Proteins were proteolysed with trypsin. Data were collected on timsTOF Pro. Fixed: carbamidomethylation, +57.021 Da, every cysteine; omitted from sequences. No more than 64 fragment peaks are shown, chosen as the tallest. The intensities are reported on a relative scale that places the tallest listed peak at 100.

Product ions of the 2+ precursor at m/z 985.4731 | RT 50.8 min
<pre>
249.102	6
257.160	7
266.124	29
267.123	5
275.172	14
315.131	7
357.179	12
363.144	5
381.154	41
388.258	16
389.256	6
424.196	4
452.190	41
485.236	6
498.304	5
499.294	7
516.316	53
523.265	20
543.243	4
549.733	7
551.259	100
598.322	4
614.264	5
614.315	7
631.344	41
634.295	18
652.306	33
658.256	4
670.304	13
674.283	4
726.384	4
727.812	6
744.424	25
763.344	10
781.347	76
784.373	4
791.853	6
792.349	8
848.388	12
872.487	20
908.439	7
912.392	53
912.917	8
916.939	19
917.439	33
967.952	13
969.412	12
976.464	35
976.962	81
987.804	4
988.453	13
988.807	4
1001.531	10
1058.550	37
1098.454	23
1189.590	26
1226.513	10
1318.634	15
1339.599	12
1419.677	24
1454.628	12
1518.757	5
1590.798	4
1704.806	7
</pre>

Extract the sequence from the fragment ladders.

The 2+ precursor ion, m/z 985.4731, has neutral mass 1968.932 Da.

Beginning at water plus a proton (19.018), read the y ions from the C-terminus:
y2 275.172: +256.154 = a gap that could be K + Q
y3 388.258: +113.086 = L/I
y4 516.316: +128.058 = Q
y5 631.344: +115.028 = D
y6 744.424: +113.080 = L/I
y7 872.487: +128.063 = Q
y8 1001.531: +129.044 = E
y9 1058.550: +57.019 = G
y10 1189.590: +131.040 = M
y11 1318.634: +129.044 = E
y12 1419.677: +101.043 = T
y13 1518.757: +99.080 = V
y15 1704.806: +186.049 = a gap that could be A + D, or E + G
From the last y ion to the whole peptide (MH+): 265.13 = a gap that could be H + Q

Beginning at a proton (1.007), read the b ions from the N-terminus:
b2 266.124: +265.117 = a gap that could be H + Q
b3 381.154: +115.030 = D
b4 452.190: +71.036 = A
b5 551.259: +99.069 = V
b6 652.306: +101.047 = T
b7 781.347: +129.041 = E
b8 912.392: +131.045 = M
b9 969.412: +57.020 = G
b10 1098.454: +129.042 = E
b11 1226.513: +128.059 = Q
b12 1339.599: +113.086 = L/I
b13 1454.628: +115.029 = D

Reading, N- to C-terminus: <265.117>DAVTEMGEQLDQL<256.154> (unresolved stretches are given as masses). Read L as L or I.

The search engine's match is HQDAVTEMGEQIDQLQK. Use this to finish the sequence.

265.117 Da is HQ, whose residues add up to 265.117.
256.154 Da is QK, whose residues add up to 256.154.
Calculated mass 1968.921 Da; observed 1968.932 Da.

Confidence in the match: very high
Peak labels:
b2-NH3 249.102
y2-H2O 257.160
b2 266.124
y2 275.172
internal QDA 315.131
internal QID 357.179
b3-H2O 363.144
b3 381.154
y3 388.258
a4 424.196
b4 452.190
internal QIDQ 485.236
y4-H2O 498.304
y4-NH3 499.294
y4 516.316
a5 523.265
b10 2+ 549.733
b5 551.259
y5-NH3 614.315
y5 631.344
b6-H2O 634.295
b6 652.306
b12 2+ 670.304
b13 2+ 727.812
y6 744.424
b7-H2O 763.344
b7 781.347
b14 2+ 791.853
b14 2+ isotope 792.349
b15 2+ 848.388
y7 872.487
y16-NH3 2+ 908.439
b8 912.392
y16 2+ 916.939
y16 2+ isotope 917.439
b9 969.412
precursor-H2O 2+ 976.464
precursor-NH3 2+ 976.962
y8 1001.531
y9 1058.550
b10 1098.454
y10 1189.590
b11 1226.513
y11 1318.634
b12 1339.599
y12 1419.677
b13 1454.628
y13 1518.757
y15 1704.806